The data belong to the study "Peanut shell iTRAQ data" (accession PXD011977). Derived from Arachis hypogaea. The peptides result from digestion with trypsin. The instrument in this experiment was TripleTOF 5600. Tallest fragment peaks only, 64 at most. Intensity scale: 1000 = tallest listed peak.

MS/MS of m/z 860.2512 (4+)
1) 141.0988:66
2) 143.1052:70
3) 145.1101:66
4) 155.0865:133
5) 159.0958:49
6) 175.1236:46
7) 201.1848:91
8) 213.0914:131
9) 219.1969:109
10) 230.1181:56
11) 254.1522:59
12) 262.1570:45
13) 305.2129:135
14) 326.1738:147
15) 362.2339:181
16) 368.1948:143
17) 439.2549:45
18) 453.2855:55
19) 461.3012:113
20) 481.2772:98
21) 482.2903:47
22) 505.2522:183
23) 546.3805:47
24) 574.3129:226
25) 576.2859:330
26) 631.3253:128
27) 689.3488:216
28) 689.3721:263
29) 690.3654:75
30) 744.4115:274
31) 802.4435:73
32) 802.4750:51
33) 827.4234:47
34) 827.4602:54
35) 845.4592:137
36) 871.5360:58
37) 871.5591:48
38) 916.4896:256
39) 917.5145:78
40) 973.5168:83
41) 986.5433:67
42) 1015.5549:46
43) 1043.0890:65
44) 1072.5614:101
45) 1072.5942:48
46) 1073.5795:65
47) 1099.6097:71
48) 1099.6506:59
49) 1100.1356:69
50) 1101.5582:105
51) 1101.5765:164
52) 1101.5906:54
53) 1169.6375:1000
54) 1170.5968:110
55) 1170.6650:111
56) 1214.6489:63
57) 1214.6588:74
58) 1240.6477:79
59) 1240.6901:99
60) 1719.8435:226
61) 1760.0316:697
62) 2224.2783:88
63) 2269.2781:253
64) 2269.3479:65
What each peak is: intact tag (305.2129); b1+ (362.2339); int(PDLI) (439.2549); int(PGVNI) (481.2772); y4+ (505.2522); b3+ (574.3129); y5+ (576.2859); b4+ (631.3253); y6+ (689.3721); b5+ (744.4115); y7+ (802.4435); b6-H2O+ (827.4602); b6+ (845.4592); b11-H2O++ (871.5360); y8+ (916.4896); b7+ (973.5168); y9+ (1015.5549); b14++ (1043.0890); y10+ (1072.5942); a8+ (1073.5795); b15++ (1099.6506); b8+ (1101.5906); y11+ (1169.6375); b9+ (1214.6588); y12+ (1240.6901); b11+ (1760.0316); y18+ (2224.2783); b16+ (2269.3479)
Top candidate: [iTRAQ8plex]-GPN[Deamidated]GLTQQILK[iTRAQ8plex]PDLIAPGVNILAGWSR 0.98
Modified residues: an iTRAQ 8-plex tag on the N-terminus, deamidation on N3 and an iTRAQ 8-plex tag on K11
Molecular formula: C142[13C]14H257N41[15N]2O43
Error: +2.9 ppm
Share of listed intensity explained: 59%
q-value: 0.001
Order taken from the database: P2-N3, L10-K11, P12-L14, G24-R27